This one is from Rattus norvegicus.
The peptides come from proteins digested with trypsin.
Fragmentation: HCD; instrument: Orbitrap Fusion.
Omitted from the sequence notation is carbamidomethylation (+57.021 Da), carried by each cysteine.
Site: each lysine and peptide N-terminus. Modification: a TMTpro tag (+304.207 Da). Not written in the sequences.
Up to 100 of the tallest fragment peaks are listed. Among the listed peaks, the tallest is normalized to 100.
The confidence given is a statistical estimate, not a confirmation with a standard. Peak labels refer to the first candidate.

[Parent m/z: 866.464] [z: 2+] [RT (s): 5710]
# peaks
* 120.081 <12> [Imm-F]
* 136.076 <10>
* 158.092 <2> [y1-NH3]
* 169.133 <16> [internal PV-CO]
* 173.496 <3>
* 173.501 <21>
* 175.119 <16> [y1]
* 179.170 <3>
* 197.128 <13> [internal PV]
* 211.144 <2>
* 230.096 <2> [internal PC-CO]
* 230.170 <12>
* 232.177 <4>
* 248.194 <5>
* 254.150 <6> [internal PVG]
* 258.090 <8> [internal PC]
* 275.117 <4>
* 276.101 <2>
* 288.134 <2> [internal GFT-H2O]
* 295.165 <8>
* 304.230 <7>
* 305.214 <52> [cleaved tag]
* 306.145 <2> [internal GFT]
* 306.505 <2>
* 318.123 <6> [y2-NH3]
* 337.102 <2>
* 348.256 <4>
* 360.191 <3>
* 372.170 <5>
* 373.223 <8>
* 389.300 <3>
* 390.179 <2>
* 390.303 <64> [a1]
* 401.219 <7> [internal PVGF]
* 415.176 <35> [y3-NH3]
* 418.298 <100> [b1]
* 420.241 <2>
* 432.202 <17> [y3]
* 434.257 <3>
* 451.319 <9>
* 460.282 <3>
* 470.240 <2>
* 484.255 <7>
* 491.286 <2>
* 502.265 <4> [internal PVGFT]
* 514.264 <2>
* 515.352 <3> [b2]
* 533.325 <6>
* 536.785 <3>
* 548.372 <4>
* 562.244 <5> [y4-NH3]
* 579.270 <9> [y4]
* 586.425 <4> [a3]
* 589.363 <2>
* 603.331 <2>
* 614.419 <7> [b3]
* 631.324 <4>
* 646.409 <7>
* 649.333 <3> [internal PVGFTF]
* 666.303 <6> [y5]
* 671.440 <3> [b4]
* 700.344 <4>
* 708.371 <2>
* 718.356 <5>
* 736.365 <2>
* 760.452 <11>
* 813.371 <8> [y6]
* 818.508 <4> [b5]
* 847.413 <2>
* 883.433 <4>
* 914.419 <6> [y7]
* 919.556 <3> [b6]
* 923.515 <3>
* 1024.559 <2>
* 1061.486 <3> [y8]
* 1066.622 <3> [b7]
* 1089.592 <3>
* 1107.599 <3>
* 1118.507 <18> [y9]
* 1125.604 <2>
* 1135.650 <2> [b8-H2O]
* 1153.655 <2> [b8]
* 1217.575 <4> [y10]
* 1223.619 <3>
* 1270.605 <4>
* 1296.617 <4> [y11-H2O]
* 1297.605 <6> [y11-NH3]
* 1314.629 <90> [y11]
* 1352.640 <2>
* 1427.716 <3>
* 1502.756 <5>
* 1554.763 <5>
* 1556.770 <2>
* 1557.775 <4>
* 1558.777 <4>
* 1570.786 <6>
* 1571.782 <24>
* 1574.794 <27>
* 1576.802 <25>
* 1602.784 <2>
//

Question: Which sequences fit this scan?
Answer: LPVGFTFSFPCR
Confidence in the match: 99%

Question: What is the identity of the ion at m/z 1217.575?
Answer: At m/z 1217.575 the ion is y10, which denotes the last 10 residues (VGFTFSFPCR), charge 1+.

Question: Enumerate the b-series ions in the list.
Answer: b1, b2, b3, b4, b5, b6, b7 and b8.

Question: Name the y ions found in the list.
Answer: y1, y3, y4, y5, y6, y7, y8, y9, y10 and y11.